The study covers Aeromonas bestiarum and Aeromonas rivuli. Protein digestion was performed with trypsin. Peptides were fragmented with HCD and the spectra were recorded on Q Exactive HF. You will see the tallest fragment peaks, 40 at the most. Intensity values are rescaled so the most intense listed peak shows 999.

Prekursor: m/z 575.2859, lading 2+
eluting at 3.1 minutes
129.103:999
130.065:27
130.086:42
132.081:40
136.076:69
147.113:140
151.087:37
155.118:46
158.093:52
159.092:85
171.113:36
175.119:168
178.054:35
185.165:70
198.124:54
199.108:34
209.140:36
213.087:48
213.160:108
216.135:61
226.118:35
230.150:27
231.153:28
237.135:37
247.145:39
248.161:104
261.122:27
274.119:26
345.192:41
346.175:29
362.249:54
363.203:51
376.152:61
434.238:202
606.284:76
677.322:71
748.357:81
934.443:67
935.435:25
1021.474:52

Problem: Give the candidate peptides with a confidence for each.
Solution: KSWAAGDATSR (0.99)

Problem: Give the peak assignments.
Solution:
175.119 → y1
363.203 → y3
434.238 → y4
606.284 → y6
677.322 → y7
748.357 → y8
934.443 → y9
1021.474 → y10
216.135 → b2
158.093 → y1-NH3
345.192 → y3-H2O
346.175 → y3-NH3
198.124 → b2-H2O
199.108 → b2-NH3
159.092 → immonium W